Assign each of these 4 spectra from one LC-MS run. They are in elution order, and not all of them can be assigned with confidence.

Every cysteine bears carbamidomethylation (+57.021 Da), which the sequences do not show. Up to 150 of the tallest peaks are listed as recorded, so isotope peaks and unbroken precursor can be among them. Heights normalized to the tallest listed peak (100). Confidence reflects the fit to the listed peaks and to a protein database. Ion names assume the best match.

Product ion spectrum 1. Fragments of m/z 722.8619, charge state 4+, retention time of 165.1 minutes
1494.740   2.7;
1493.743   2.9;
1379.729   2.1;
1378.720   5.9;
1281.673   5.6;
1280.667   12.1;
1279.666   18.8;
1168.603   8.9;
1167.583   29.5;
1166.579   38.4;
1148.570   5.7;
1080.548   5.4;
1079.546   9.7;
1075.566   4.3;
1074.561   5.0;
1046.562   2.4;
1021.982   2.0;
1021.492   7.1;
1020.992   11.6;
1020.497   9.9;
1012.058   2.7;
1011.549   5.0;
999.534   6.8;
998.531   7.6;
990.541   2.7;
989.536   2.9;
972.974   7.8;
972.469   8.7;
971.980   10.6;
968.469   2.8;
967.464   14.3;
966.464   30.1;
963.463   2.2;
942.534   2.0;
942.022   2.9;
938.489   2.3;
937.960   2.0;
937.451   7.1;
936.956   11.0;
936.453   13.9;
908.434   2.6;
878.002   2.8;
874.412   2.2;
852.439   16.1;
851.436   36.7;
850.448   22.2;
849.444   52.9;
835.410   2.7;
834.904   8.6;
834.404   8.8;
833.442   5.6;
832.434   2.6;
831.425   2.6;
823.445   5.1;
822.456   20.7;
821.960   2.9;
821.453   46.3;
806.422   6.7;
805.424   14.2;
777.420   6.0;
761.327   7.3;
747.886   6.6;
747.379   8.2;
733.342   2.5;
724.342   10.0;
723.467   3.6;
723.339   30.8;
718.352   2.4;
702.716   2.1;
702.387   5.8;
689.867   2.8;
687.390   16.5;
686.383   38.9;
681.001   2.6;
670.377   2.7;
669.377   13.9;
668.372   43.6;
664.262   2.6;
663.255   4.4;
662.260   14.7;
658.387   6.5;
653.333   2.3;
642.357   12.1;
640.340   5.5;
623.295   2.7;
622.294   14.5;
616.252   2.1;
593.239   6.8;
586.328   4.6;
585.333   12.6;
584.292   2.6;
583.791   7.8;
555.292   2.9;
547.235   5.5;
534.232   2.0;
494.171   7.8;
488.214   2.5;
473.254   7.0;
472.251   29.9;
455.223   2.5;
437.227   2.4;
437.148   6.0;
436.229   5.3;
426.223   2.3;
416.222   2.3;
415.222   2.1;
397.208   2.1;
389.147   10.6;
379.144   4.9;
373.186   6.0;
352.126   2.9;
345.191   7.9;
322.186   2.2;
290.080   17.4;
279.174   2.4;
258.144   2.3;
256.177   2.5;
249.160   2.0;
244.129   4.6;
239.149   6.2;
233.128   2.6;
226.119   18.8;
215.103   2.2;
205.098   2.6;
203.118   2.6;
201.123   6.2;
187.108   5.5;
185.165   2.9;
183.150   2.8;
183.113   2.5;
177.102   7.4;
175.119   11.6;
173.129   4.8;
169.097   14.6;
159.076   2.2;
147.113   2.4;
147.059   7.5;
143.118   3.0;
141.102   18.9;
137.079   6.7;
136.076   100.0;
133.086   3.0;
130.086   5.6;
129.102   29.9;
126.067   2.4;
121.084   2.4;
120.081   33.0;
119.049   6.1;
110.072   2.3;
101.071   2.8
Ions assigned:
120.081	imm(F)
121.084	imm(F) isotope
136.076	imm(Y)
137.079	imm(Y) isotope
175.119	y1
226.119	int(PAG)
322.186	y2
373.186	int(PAGF)
426.223	y7++
436.229	y3
583.791	y10++
584.292	y10++ isotope
622.294	y5
623.295	y5 isotope
640.340	y11++
689.867	y12++
718.352	prec-H2O++++
747.379	y13++
747.886	y13++ isotope
834.404	y7-NH3
835.410	y7-NH3 isotope
851.436	y7
852.439	y7 isotope
966.464	y8
967.464	y8 isotope
968.469	y8 2nd isotope
972.469	b8-NH3
1079.546	y9
1080.548	y9 isotope
1148.570	y10-H2O
1166.579	y10
1167.583	y10 isotope
1279.666	y11
1280.667	y11 isotope
1281.673	y11 2nd isotope
1378.720	y12
1379.729	y12 isotope
1493.743	y13
1494.740	y13 isotope
What it could be: {"[+43.0058]-VRTDITYPAGFMDVISIDKTGENFR": "90%"}

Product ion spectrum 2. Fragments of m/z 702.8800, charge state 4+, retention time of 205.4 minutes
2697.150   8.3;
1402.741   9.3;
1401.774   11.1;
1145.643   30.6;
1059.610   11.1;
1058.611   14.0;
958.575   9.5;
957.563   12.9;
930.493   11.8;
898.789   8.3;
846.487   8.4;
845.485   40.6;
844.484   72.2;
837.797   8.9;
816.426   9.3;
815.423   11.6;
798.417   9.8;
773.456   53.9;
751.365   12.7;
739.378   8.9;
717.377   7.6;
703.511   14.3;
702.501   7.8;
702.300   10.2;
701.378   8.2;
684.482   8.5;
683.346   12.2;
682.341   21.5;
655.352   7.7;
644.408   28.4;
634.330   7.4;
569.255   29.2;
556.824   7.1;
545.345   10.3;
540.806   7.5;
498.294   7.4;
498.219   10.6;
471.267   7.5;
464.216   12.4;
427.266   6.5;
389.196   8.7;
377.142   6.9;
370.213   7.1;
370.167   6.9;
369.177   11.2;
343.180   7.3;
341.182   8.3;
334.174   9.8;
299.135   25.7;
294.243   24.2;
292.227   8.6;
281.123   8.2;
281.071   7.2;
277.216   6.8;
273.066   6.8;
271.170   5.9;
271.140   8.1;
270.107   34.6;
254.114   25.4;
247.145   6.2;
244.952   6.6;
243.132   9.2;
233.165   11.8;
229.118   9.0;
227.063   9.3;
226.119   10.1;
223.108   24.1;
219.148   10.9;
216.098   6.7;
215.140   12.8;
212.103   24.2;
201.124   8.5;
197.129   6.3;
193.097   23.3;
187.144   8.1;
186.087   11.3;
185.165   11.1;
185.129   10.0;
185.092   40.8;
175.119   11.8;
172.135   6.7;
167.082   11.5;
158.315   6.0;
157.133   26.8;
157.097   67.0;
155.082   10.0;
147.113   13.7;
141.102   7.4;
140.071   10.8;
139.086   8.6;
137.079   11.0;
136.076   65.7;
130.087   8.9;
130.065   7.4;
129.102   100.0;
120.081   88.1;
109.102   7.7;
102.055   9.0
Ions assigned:
102.055	imm(E)
129.102	y1-H2O
130.087	y1-NH3
147.113	y1
212.103	b3
270.107	int(PGD)
271.140	a4
281.123	b4-H2O
299.135	b4
369.177	int(PGDV)
427.266	int(AIKN)
498.219	int(PGDVE)
545.345	y4
569.255	int(PGDVEA)
644.408	y5
739.378	b16++
773.456	y6
844.484	y7
845.485	y7 isotope
846.487	y7 2nd isotope
957.563	y8
1058.611	y9
1059.610	y9 isotope
1145.643	y10
1401.774	y13
What it could be: {"GGPSPGDVEAIKNAIANASTLAEVERLK isolated at M+1": "90%"}

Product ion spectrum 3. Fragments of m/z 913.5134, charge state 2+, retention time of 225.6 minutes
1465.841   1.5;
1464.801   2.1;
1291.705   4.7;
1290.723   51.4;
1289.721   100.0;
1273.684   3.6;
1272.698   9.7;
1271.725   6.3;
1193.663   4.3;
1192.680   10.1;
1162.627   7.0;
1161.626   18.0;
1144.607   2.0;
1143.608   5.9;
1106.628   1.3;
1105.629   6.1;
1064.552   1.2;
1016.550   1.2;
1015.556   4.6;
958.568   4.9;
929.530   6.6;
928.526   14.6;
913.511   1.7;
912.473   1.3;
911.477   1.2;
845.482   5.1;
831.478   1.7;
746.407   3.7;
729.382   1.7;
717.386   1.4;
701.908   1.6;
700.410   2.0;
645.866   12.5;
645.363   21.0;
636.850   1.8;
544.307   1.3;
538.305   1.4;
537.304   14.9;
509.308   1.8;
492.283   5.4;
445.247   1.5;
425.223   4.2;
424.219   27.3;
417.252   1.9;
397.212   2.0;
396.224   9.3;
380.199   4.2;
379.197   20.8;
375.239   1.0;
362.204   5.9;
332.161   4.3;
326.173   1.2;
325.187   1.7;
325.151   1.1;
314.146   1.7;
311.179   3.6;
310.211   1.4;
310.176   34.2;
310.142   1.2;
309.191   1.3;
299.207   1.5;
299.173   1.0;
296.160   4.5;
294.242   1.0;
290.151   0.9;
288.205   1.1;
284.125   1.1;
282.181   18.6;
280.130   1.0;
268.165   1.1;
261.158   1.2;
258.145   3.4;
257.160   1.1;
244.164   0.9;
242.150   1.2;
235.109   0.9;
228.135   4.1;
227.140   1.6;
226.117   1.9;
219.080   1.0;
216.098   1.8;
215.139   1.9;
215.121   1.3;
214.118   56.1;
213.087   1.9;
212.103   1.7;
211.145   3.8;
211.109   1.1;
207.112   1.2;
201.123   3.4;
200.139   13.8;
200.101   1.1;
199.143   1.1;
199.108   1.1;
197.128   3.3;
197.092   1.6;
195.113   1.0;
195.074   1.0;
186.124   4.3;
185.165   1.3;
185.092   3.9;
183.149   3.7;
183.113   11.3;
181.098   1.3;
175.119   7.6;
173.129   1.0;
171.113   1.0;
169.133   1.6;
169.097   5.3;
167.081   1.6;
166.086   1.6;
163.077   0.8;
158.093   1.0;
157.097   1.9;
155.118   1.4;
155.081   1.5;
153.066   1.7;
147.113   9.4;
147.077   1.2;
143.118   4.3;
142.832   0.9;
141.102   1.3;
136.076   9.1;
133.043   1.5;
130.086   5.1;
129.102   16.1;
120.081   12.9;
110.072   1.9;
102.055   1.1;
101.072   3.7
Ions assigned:
101.072	imm(Q)
120.081	imm(F)
129.102	y1-H2O
130.086	y1-NH3
147.113	y1
157.097	int(PS-CO)
167.081	int(PS-H2O)
183.113	a2
183.149	int(IP-CO)
185.092	int(PS)
186.124	int(VN-CO)
199.143	int(VV)
200.139	int(NI-CO)
207.112	int(SF-CO)
211.109	b2
211.145	int(IP)
214.118	int(VN)
215.121	int(VN) isotope
216.098	int(SQ)
228.135	int(NI)
235.109	int(SF)
257.160	y2-H2O
258.145	y2-NH3
261.158	int(FI)
282.181	a3
310.176	b3
311.179	b3 isotope
325.187	int(NIP)
332.161	int(PSF)
362.204	y3
396.224	a4
424.219	b4
425.223	b4 isotope
445.247	int(IPSF)
509.308	a5
537.304	b5
538.305	b5 isotope
636.850	y11-NH3++
645.363	y11++
645.866	y11++ isotope
700.410	int(PSFIVR)
701.908	y12++
729.382	y6-NH3
746.407	y6
845.482	y7
913.511	prec++
958.568	y8
1105.629	y9
1106.628	y9 isotope
1192.680	y10
1271.725	y11-H2O
1272.698	y11-NH3
1289.721	y11
1290.723	y11 isotope
What it could be: {"[-17.0265]-QVVNIPSFIVRLDSQK": "99%"}

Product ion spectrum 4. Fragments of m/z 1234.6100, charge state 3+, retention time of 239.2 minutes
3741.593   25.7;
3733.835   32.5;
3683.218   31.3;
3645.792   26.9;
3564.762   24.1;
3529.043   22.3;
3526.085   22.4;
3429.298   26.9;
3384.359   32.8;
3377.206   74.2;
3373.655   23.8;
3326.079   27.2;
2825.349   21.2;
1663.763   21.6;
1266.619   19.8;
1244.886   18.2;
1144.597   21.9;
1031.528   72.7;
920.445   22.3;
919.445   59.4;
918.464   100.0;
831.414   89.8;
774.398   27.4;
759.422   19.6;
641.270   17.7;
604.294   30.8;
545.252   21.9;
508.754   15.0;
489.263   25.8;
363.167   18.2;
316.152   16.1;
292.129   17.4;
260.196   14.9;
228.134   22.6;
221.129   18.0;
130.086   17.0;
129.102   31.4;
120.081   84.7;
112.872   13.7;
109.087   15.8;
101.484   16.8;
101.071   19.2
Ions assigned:
101.071	imm(Q)
120.081	imm(F)
129.102	y1-H2O
130.086	y1-NH3
228.134	int(GGI)
260.196	y2
489.263	y4
604.294	y5
774.398	y7
831.414	y8
918.464	y9
1031.528	y10
1144.597	y11
1266.619	b11
What it could be: {"AAIQTFQNTYQVLAVTFN[+0.9840]DTSDQIISGGIDNDIK": "30%", "AAIQTFQNTYQVLAVTFNDTSDQ[+0.9840]IISGGIDNDIK": "20%"}

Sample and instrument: In terms of species, the sample is from Homo sapiens. Cleaved with trypsin. MS2 fragmentation method: HCD.